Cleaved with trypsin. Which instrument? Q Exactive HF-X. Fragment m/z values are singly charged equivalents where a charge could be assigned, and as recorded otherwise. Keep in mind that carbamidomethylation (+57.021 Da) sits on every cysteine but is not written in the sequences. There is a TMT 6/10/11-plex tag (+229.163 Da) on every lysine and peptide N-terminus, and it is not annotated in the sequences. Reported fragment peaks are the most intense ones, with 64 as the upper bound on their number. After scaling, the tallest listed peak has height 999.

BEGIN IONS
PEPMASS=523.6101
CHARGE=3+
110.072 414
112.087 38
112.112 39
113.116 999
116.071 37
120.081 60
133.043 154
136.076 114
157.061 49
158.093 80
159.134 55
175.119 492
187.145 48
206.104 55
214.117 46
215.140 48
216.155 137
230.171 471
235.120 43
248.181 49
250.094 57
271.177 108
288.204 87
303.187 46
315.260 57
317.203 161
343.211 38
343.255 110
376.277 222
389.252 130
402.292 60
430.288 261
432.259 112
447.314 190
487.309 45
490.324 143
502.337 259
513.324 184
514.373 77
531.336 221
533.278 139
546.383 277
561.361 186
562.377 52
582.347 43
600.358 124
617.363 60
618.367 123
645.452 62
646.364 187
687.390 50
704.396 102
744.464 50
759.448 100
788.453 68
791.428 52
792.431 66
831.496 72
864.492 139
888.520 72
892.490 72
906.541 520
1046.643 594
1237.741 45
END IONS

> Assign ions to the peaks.
y1 +R 175.119
y2 +L 288.204
y3 +T 389.252
y4 +I 502.337
y5 +D 617.363
y6 +S 704.396
y7 +S 791.428
b1 +S 317.203
b2 +L 430.288
b3 +T 531.336
b4 +S 618.367
y1-NH3 158.093
y2-NH3 271.177
b3-H2O 513.324
b4-H2O 600.358
a2 402.292
imm(R-NH3) 112.087
imm(C(cam)) 133.043
cleaved tag 230.171

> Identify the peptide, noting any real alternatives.
SLTSCSSDITLR (99%)

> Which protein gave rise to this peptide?
LIM domain only protein 7 (LMO7, Q8WWI1), residues 257 to 268.

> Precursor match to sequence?
The mass error is +0.4 ppm, as the calculated m/z is 523.6099.

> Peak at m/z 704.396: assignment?
m/z 704.396 = y6; the last 6 residues (SDITLR), charge 1+.

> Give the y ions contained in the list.
y1, y2, y3, y4, y5, y6 and y7.